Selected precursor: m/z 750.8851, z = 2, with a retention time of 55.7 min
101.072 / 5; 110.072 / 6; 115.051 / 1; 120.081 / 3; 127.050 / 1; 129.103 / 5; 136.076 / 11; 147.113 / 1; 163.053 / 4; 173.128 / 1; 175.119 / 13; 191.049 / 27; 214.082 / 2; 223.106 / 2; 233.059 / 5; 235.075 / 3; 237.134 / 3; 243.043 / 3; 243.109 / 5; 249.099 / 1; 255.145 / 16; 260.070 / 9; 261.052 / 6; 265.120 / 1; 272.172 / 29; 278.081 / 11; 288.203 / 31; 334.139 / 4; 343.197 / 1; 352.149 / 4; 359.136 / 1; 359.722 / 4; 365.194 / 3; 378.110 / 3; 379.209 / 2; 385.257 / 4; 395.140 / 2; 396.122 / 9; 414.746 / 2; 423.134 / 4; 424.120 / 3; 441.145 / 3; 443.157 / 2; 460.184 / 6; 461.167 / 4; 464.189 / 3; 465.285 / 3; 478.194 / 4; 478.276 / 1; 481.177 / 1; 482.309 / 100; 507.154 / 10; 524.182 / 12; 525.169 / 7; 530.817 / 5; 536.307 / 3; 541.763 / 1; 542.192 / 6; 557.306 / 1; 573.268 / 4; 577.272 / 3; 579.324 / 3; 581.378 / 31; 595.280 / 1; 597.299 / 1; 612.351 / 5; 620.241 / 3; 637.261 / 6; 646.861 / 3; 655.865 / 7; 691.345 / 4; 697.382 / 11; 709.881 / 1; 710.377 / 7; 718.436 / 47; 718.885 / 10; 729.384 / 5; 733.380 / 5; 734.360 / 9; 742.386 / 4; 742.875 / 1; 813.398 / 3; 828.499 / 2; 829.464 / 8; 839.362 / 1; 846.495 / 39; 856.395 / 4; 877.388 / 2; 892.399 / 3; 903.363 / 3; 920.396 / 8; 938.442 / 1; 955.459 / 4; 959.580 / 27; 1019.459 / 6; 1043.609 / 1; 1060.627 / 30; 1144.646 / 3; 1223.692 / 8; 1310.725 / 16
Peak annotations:
* 175.12 = y1
* 272.17 = y2
* 385.26 = y3
* 482.31 = y4
* 581.38 = y5
* 718.44 = y6
* 359.72 = y6^2
* 846.50 = y7
* 959.58 = y8
* 1060.63 = y9
* 530.82 = y9^2
* 1223.69 = y10
* 612.35 = y10^2
* 1310.73 = y11
* 655.87 = y11^2
* 191.05 = b1
* 278.08 = b2
* 441.15 = b3
* 542.19 = b4
* 920.40 = b7
* 1019.46 = b8
* 255.15 = y2-NH3
* 465.29 = y4-NH3
* 829.46 = y7-NH3
* 1043.61 = y9-NH3
* 646.86 = y11-H2O^2
* 214.08 = b2-CH4SO
* 260.07 = b2-H2O
* 423.13 = b3-H2O
* 478.19 = b4-CH4SO
* 524.18 = b4-H2O
* 637.26 = b5-H2O
* 856.40 = b7-CH4SO
* 903.36 = b7-NH3
* 955.46 = b8-CH4SO
* 163.05 = a1
* 892.40 = a7
* 718.89 = prec-CH4SO^2
* 237.13 = int. HV
* 265.12 = int. YT
* 334.14 = int. SYT-H2O
* 343.20 = int. TLQ
* 352.15 = int. SYT
* 365.19 = int. QHV
* 379.21 = int. LQH
* 478.28 = int. LQHV
* 101.07 = immonium Q
* 110.07 = immonium H
* 136.08 = immonium Y
Possible peptides:
#1 (carb)-M(ox)SYTLQHVPIPR	confident
PTMs: carbamylation on the N-terminus and oxidation on M1
Chemical formula: C66H105N19O19S
Backbone bonds with an ion: 11 of 11
Source protein: Glycine N-acyltransferase (GLYAT, Q6IB77)
Position in protein: 275-286
Taxon: Homo sapiens

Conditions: Sample origin: Homo sapiens. Sample details: material: liver tissue; method: LC-MS/MS, Q Exactive HF. Cleavage enzyme: trypsin. Precursors were fragmented using HCD.